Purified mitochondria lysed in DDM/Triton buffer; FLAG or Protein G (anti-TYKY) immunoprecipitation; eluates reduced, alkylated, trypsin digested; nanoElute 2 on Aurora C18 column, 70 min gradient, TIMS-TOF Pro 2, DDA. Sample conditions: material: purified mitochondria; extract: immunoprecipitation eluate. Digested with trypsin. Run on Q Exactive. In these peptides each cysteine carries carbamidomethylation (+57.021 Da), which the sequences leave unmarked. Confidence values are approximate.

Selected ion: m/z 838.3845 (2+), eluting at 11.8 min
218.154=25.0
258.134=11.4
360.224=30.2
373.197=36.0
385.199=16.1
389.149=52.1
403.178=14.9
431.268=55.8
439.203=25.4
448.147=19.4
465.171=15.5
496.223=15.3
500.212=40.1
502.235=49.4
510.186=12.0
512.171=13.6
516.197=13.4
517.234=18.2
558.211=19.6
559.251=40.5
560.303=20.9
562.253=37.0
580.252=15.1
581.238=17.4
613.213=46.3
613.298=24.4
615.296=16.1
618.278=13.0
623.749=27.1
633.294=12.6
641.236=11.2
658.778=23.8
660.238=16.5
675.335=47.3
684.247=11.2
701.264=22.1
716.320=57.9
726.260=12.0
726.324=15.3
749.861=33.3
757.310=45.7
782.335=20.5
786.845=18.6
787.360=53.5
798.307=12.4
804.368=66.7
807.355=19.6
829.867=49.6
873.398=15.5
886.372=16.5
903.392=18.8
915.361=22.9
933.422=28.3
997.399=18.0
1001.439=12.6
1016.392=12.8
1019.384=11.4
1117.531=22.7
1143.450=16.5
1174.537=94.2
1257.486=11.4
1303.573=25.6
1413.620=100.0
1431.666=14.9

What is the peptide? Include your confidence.
#1 LMQEGGQQEDEAAAAK: confident, 99%

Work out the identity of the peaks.
218.154 [y2]; 360.224 [y4]; 431.268 [y5]; 560.303 [y6]; 675.335 [y7]; 804.368 [y8]; 1117.531 [y11]; 1174.537 [y12]; 1303.573 [y13]; 716.320 [y14²⁺]; 373.197 [b3]; 502.235 [b4]; 559.251 [b5]; 1001.439 [b9]; 787.360 [y8-NH3]; 1413.620 [y14-H2O]; 726.324 [b7-H2O]; 829.867 [precursor-NH3²⁺]; 389.149 [int(MQE)]

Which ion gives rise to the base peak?
That peak, m/z 1413.620, is y14-H2O: the last 14 residues (QEGGQQEDEAAAAK), charge 1+ after loss of water.

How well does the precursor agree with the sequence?
Expected m/z 838.3832; deviation +1.5 ppm.

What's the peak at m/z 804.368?
m/z 804.368 is assigned as y8, that is, the last 8 residues (EDEAAAAK), charge 1+.

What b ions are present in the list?
b3, b4, b5 and b9.